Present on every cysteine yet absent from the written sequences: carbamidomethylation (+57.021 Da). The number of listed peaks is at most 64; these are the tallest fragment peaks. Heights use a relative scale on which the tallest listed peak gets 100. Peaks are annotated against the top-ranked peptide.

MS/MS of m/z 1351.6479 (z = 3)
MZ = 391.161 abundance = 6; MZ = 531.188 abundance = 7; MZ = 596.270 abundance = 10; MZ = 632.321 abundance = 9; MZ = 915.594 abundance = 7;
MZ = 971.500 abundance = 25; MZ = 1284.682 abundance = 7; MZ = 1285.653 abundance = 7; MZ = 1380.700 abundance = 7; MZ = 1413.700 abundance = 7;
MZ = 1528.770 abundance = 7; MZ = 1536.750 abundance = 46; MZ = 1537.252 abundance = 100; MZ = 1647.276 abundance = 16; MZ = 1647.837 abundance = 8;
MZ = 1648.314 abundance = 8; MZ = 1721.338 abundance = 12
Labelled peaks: y6 632.321, y9 +PEI 971.500, y12 +GKQ 1284.682, y29++ 1536.750, b5-H2O 596.270, NEF internal 391.161, PGDTC internal 531.188, y29++ iso1 1537.252
Interpretation: EQLNEFGYPGDTCPVIFGSALCALEGKQPEIGEEAVK - 0.60; alternatively none of these - 0.40
Precursor neutral mass: 4051.922 Da

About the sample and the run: The sample originates from Caenorhabditis elegans. Recorded for this sample: material: whole animals, neuronal proteins labelled by TurboID; genotype: pan-neuronal pkc-1(A160E) gain of function; pan-neuronal TurboID; time: young adult; extract: streptavidin-enriched proteins, total peptides. Digested with trypsin. The peptide ions were fragmented by HCD; the mass spectrometer was Q Exactive HF.